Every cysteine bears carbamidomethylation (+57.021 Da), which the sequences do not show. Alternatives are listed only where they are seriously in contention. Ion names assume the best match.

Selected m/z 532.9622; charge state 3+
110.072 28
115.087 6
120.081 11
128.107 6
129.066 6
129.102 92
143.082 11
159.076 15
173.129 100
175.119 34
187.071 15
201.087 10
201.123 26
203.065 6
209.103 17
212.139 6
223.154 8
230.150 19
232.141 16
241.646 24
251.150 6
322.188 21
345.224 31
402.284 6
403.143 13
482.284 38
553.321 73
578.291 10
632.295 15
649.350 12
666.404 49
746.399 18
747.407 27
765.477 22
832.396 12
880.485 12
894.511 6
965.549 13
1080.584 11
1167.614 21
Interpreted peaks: y1 175.119, y2 232.141, y3 345.224, y4 482.284, y4^2 241.646, y5 553.321, y6 666.404, y7 765.477, y8 894.511, y9 965.549, y10 1080.584, y11 1167.614, b2 201.123, b8 832.396, a2 173.129, int. DA-28 159.076, int. DA 187.071, int. AE 201.087, int. SD 203.065, int. AH 209.103, int. TK-18 212.139, int. HI-28 223.154, int. TK 230.150, int. HI 251.150, int. IAH 322.188, int. SDAE 403.143, imm H 110.072
Proposed peptides:
- TVTKSDAEVIAHIGR 99%
Modifications: none; Molecular formula: C68H117N21O23; Mass error: +1.0 ppm; Explained intensity: 73%; Neutral mass: 1595.865 Da; Order taken from the database: T1-V2, T3-K4

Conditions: Sample species: Hyphomicrobium sp. MC8b. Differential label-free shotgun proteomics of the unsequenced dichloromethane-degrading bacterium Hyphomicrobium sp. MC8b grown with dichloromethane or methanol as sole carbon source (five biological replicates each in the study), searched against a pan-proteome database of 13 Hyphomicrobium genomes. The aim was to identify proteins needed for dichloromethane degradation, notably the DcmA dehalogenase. Experimental condition: strain: MC8b; material: cells; medium: mineral minimal medium; time: exponential phase; genome: PRJEB40967. Digestion: trypsin. Acquisition was done on Q Exactive HF.